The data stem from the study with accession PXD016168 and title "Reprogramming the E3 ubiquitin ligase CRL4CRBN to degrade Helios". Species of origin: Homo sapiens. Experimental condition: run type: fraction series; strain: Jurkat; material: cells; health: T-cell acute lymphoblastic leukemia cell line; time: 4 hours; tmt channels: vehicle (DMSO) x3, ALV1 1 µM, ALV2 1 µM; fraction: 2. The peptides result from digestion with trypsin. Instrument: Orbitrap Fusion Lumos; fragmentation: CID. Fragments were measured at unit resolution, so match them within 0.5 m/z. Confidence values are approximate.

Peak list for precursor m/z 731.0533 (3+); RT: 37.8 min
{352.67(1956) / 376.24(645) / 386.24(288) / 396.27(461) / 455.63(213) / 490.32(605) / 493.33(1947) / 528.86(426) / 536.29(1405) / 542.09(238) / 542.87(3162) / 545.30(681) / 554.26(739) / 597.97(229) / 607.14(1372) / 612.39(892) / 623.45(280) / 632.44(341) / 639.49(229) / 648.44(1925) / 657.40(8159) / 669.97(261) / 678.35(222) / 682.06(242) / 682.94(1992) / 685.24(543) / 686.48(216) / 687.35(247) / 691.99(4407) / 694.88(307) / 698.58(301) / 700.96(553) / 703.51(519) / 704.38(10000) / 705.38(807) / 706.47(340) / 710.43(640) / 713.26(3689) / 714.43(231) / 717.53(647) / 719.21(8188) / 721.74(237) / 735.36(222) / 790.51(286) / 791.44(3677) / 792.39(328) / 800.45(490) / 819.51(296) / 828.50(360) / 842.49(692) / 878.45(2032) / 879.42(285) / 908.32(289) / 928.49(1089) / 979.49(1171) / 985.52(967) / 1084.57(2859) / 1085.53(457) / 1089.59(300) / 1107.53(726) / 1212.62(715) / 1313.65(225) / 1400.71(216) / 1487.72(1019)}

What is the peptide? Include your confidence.
* [TMT6plex]-GPEVTSQGVQTSSPAC[Carbamidomethyl]K[TMT6plex] (confident)

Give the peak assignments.
376.24: y1, 536.29: y2, 704.38: y4, 352.67: y4²⁺, 791.44: y5, 396.27: y5²⁺, 878.45: y6, 979.49: y7, 490.32: y7²⁺, 1107.53: y8, 554.26: y8²⁺, 632.44: y10²⁺, 790.51: y13²⁺, 612.39: b4, 713.26: b5, 800.45: b6, 928.49: b7, 985.52: b8, 493.33: b8²⁺, 1084.57: b9, 542.87: b9²⁺, 1212.62: b10, 1313.65: b11, 657.40: b11²⁺, 1400.71: b12, 700.96: b12²⁺, 1487.72: b13, 828.50: b15²⁺, 1089.59: y8-H2O, 545.30: y8-H2O²⁺, 648.44: b11-H2O²⁺, 691.99: b12-H2O²⁺, 735.36: b13-H2O²⁺, 819.51: b15-H2O²⁺, 607.14: b10²⁺ or y3, 705.38: y4 isotope, 714.43: b5 isotope, 792.39: y5 isotope, 879.42: y6 isotope, 1085.53: b9 isotope

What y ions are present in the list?
y1, y2, y4, y5, y6, y7, y8, y10 and y13.

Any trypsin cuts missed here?
Zero.